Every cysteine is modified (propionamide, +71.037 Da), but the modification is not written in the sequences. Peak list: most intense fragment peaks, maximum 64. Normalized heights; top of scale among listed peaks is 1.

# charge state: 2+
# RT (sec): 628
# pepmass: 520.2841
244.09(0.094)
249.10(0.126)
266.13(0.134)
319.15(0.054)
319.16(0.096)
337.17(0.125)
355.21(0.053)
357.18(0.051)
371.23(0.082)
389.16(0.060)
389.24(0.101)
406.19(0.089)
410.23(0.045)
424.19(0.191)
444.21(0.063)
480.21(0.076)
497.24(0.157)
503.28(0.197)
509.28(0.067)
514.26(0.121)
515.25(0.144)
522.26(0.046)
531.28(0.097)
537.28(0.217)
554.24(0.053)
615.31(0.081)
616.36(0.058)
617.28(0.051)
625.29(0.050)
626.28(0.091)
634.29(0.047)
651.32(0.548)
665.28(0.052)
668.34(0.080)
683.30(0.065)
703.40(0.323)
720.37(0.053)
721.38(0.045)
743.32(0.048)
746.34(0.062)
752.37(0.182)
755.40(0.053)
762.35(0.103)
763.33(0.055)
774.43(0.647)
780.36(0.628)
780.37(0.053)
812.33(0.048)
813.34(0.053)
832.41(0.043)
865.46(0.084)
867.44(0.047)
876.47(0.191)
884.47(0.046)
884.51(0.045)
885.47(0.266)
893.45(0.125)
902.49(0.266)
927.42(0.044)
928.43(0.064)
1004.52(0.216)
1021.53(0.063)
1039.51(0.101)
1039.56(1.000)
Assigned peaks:
* 389.24 = y3 +ELK
* 503.28 = y4 +N
* 616.36 = y5 +I
* 703.40 = y6 +S
* 774.43 = y7 +A
* 902.49 = y8 +Q
* 266.13 = b2 +HQ
* 337.17 = b3 +A
* 424.19 = b4 +S
* 537.28 = b5 +I
* 651.32 = b6 +N
* 780.36 = b7 +E
* 893.45 = b8 +L
* 371.23 = y3-H2O
* 885.47 = y8-NH3
* 249.10 = b2-NH3
* 319.15 = b3-H2O
* 406.19 = b4-H2O
* 634.29 = b6-NH3
* 762.35 = b7-H2O
* 763.33 = b7-NH3
* 752.37 = a7
* 865.46 = a8
* 1039.56 = p
* 244.09 = internal NE
Best hit: HQASINELK
Certainty: 0.99
Modifications: none
Chemical formula: C44H74N14O15
Precursor mass error: +7.5 ppm
Matched intensity: 67%
From protein: Band 4.1-like protein 1 (EPB41L1, Q9H4G0)
Stretches of unproven order: none

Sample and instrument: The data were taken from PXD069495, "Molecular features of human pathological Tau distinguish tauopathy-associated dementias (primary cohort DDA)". Origin (species): Homo sapiens. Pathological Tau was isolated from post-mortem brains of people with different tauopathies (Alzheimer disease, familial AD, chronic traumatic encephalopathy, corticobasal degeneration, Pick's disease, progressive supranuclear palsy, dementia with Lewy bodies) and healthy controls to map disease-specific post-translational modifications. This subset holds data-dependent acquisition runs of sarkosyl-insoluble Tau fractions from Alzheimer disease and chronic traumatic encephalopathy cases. The sample: material: cerebral cortex; clinical group: chronic traumatic encephalopathy; extract: sarkosyl-insoluble fraction. Digest: trypsin. Instrument for these spectra: timsTOF Pro.